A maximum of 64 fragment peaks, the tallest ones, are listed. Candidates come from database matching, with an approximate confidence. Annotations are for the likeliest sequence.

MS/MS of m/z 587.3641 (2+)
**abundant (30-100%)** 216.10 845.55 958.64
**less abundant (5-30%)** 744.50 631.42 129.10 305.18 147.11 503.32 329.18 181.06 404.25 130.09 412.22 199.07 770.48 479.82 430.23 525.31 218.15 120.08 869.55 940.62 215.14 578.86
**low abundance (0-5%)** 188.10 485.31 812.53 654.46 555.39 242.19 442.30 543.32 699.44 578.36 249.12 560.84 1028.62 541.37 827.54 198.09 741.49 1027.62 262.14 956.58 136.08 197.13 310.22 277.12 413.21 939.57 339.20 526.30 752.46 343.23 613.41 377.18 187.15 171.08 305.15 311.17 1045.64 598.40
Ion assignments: 129.10 = y1-H2O, 130.09 = y1-NH3, 147.11 = y1, 187.15 = int. LT-CO, 188.10 = a2, 197.13 = int. LT-H2O, 198.09 = b2-H2O, 199.07 = b2-NH3, 215.14 = int. LT, 216.10 = b2, 218.15 = y2, 242.19 = int. LK, 305.18 = y3, 311.17 = b3-H2O, 329.18 = b3, 343.23 = int. TLK, 404.25 = y4, 412.22 = b4-H2O, 430.23 = b4, 442.30 = int. TLKV, 479.82 = y9++, 485.31 = y5-H2O, 503.32 = y5, 525.31 = b5-H2O, 543.32 = b5, 578.36 = parent-H2O++, 613.41 = y6-H2O, 631.42 = y6, 744.50 = y7, 752.46 = b7-H2O, 770.48 = b7, 827.54 = y8-H2O, 845.55 = y8, 869.55 = b8, 940.62 = y9-H2O, 956.58 = b9, 958.64 = y9, 1027.62 = b10, 1028.62 = b10 13C
Leading candidate: SQLTLKVVSAK 0.99
Mass error: +0.7 ppm | Backbone bonds with an ion: 9 of 10 | From protein: NEDD4-like E3 ubiquitin-protein ligase WWP2 (WWP2, O00308) | Position in protein: 18-28 | Species: Homo sapiens

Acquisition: The sample was sourced from Homo sapiens. The protease here was trypsin. These are HCD spectra.